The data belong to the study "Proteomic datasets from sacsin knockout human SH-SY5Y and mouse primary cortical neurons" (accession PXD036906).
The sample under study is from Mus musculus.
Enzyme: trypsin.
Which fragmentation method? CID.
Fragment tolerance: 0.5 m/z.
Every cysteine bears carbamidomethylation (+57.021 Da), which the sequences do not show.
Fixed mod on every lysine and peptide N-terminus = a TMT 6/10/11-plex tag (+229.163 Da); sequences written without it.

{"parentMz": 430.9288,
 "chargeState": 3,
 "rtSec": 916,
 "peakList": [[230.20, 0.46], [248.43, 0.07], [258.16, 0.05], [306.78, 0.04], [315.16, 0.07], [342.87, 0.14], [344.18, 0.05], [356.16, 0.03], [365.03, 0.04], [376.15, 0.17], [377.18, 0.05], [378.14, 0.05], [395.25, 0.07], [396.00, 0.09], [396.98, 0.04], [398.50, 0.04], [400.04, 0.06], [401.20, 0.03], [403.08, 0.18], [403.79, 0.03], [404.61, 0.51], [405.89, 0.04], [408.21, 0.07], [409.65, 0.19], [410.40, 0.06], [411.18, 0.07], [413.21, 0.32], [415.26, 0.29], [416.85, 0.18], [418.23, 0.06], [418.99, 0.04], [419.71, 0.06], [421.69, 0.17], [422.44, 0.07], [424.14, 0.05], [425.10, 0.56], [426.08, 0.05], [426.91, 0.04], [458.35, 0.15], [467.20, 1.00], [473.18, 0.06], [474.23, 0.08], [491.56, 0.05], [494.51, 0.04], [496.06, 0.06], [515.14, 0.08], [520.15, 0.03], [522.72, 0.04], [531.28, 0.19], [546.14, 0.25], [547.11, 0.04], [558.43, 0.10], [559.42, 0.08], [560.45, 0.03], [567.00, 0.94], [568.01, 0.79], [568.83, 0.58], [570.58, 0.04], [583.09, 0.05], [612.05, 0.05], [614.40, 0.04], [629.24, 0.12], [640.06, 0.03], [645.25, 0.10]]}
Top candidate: NAMVNRK - good, 90%
PTMs: only the fixed ones
Elemental formula: C49[13C]8H101N15[15N]2O14S
Monoisotopic mass: 1289.7644 Da
Precursor mass error: +0.2 ppm
Matched intensity: 19%
Protein: Voltage-dependent calcium channel subunit alpha-2/delta-3 (Cacna2d3, Q9Z1L5)
Neutral mass: 1289.765 Da
Ion assignments:
344.18  b(1)
376.15  y(1)
377.18  y(1) iso1
415.26  b(2)
425.10  p-H2O+++
458.35  b(6)++
474.23  y(6)++
546.14  b(3)
547.11  b(3) iso1
629.24  y(3)-NH3
645.25  b(4)